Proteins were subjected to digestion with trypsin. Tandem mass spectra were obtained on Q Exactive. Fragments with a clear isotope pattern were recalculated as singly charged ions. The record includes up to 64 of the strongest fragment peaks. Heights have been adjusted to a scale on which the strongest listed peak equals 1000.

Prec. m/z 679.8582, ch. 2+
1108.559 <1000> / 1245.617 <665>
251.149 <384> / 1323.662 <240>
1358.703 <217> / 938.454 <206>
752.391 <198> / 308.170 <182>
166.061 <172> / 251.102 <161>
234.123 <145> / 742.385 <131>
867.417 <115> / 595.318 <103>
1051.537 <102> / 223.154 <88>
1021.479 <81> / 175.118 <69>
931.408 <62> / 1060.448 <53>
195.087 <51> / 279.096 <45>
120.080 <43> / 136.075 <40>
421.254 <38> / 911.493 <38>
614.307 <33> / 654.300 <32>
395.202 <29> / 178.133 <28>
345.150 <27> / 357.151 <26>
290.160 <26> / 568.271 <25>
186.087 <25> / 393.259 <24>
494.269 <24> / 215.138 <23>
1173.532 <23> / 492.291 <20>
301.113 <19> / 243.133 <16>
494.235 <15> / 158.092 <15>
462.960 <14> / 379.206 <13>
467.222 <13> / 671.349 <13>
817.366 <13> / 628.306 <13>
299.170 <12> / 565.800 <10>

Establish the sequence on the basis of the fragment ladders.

Given a precursor m/z of 679.8582 and a charge of 2+, the neutral mass equals 1357.702 Da.

With water plus a proton (19.018) as the starting point, the y ladder from the C-terminus reads:
y1 175.118: +156.100 = R
y3 467.222: +292.104 = a gap that could be E + Y
y4 568.271: +101.049 = T
y6 752.391: +184.120 = a gap that could be A + L/I
y7 867.417: +115.026 = D
y8 938.454: +71.037 = A
y9 1051.537: +113.083 = L/I
y10 1108.559: +57.022 = G
y11 1245.617: +137.058 = H
The whole peptide (MH+) lies 113.09 above the last y ion, matching L/I

Take a proton (1.007) as the start and read the b series from the N-terminus:
b2 251.149: +250.142 = a gap that could be H + L/I
b3 308.170: +57.021 = G
b4 421.254: +113.084 = L/I
b5 492.291: +71.037 = A

Reading, N- to C-terminus: LHGLAD{184.120}T{292.104}R (unresolved stretches are given as masses). Mass does not tell L from I, so L stands for either.

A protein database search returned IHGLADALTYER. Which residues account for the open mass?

Gap 184.120 -> AL (184.121)
Gap 292.104 -> YE (292.106)
The whole peptide comes to 1357.699 Da, against 1357.702 measured.

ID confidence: confident
Peak annotations: imm Y at 136.075 | y1-NH3 at 158.092 | y1 at 175.118 | internal HG at 195.087 | internal LT at 215.138 | a2 at 223.154 | b2 at 251.149 | b3-H2O at 290.160 | b3 at 308.170 | internal HGLA at 379.206 | a4 at 393.259 | b4 at 421.254 | y3 at 467.222 | b5 at 492.291 | y4 at 568.271 | y11-H2O^2 at 614.307 | y6 at 752.391 | y7 at 867.417 | y8 at 938.454 | y9 at 1051.537 | y10 at 1108.559 | y11 at 1245.617 | p at 1358.703